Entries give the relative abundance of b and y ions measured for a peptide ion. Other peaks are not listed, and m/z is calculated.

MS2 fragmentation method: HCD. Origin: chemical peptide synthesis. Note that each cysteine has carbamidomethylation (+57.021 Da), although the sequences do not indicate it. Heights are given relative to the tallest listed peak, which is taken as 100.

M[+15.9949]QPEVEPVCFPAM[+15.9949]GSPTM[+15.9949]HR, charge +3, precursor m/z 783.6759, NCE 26
175.119 9 y1+
276.101 36 b2+
329.160 3 y5++
558.750 23 y10++
632.284 4 y11++
657.314 10 y5+
712.299 5 y12++
730.308 11 b6+
801.367 13 y7+
810.360 27 y14++
874.881 4 y15++
924.416 4 y16++
948.403 4 y8+
1037.463 100 y18++
1116.492 18 y10+
1263.561 4 y11+

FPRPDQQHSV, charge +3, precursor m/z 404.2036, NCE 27
118.086 4 y1+
201.118 1 b3++
205.118 8 y2+
307.158 1 b5++
342.177 6 y3+
405.691 1 y7++
483.741 9 y8++
503.746 2 b8++
532.268 100 y9++
547.262 1 b9++
598.294 3 y5+
613.309 3 b5+
741.368 1 b6+
810.374 5 y7+
869.426 4 b7+

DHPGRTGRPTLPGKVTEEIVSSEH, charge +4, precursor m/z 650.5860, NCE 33
156.077 100 y1+
253.093 32 b2+
279.630 1 y5++
285.119 11 y2+
336.172 1 y6++
372.151 13 y3+
429.230 1 b12+++
439.223 9 b8++
448.237 1 b13+++
459.183 41 y4+
465.214 1 y8++
490.936 11 b14+++
515.738 2 y9++
523.958 12 b15+++
557.641 8 b16+++
558.252 39 y5+
594.815 12 b11++
600.655 7 b17+++
643.669 16 b18+++
671.336 20 y6+
671.852 12 b13++
681.364 14 b19+++
706.357 2 y13++
735.900 30 b14++
762.899 1 y14++
783.084 3 y22+++
785.434 10 b15++
800.378 14 y7+
815.422 1 b23+++
835.958 2 b16++
861.949 2 y16++
900.479 2 b17++
929.421 6 y8+
965.000 5 b18++
1021.543 1 b19++
1030.469 6 y9+
1129.537 1 y10+

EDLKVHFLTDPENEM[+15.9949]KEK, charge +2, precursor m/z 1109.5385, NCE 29
245.077 7 b2+
276.155 3 y2+
358.161 8 b3+
404.250 9 y3+
486.256 12 b4+
551.286 9 y4+
585.324 34 b5+
680.328 4 y5+
722.383 23 b6+
794.371 9 y6+
817.380 7 y13++
866.914 5 y14++
869.452 17 b7+
930.962 11 y15++
971.964 5 b16++
982.536 17 b8+
987.504 29 y16++
1020.467 100 y8+
1036.486 11 b17++
1045.017 3 y17++
1083.583 9 b9+
1135.494 9 y9+
1198.610 68 b10+
1236.541 11 y10+
1349.625 10 y11+
1424.706 3 b12+
1496.694 13 y12+
1633.753 13 y13+
1732.821 3 y14+

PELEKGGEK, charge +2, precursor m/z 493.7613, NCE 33
147.113 100 y1+
227.103 67 b2+
333.177 10 y3+
340.187 8 b3+
390.198 33 y4+
445.235 24 y8++
469.229 10 b4+
518.293 27 y5+
597.324 9 b5+
647.336 41 y6+
760.420 85 y7+
840.410 20 b8+
889.463 59 y8+

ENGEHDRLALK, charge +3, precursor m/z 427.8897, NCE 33
147.113 100 y1+
244.093 4 b2+
260.197 25 y2+
300.713 15 y5++
301.114 3 b3+
331.234 10 y3+
358.227 24 y6++
419.676 3 b7++
426.756 91 y7++
444.318 6 y4+
491.277 12 y8++
519.788 78 y9++
568.278 32 b10++
576.810 30 y10++
600.419 13 y5+
715.446 20 y6+
852.505 11 y7+

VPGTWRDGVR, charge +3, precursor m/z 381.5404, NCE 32
175.119 23 y1+
197.128 2 b2+
254.150 1 b3+
274.187 1 y2+
301.672 1 y5++
331.209 27 y3+
349.193 3 b6++
394.712 5 y6++
435.217 1 b8++
445.236 12 y7++
446.236 7 y4+
473.746 100 y8++
522.273 68 y9++
869.426 2 b8+